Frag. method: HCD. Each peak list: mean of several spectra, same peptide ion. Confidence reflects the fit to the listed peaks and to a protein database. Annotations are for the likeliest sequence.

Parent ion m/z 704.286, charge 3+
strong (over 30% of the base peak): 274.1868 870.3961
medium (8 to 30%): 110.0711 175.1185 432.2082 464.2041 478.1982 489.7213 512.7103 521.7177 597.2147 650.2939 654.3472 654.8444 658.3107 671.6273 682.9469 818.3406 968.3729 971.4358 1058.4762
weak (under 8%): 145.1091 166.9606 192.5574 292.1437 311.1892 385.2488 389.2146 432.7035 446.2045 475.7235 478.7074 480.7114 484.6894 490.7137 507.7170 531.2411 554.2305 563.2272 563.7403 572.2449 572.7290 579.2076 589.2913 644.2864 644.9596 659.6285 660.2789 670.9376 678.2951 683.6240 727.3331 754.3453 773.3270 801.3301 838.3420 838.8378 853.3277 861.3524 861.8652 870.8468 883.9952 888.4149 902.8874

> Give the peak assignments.
175.12 = y_1+ +R; 274.19 = y_2+ +V; 389.21 = y_3+ +D; 589.29 = y_5+ +AE; 968.37 = y_8+ +PDS[Phospho]; 484.69 = y_8++; 292.14 = b_1+ +[iTRAQ4plex]-M[Oxidation]; 658.31 = b_4+ +HTQ; 818.34 = b_5+ +C[Carbamidomethyl]; 478.20 = b_6++ +H; 521.72 = b_7++ +S; 572.24 = b_8++ +T; 870.40 = y_8-H3PO4+; 971.44 = y_9-H3PO4+; 1058.48 = y_10-H3PO4+; 754.35 = b_5-CH4SO+; 512.71 = b_7-H2O++; 671.63 = parent-H3PO4+++; 682.95 = parent-CH4SO+++; 110.07 = immonium H; 145.11 = cleaved tag; 478.71 = b_6++ isotope

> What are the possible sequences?
1) [iTRAQ4plex]-M[Oxidation]HTQC[Carbamidomethyl]HSTPDS[Phospho]AEDVR	near certain

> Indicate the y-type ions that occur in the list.
y1, y2, y3, y5 and y8.

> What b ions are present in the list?
b1, b4, b5, b6, b7 and b8.

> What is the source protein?
Alpha-2-HS-glycoprotein (Ahsg, P29699), residues 128 to 143.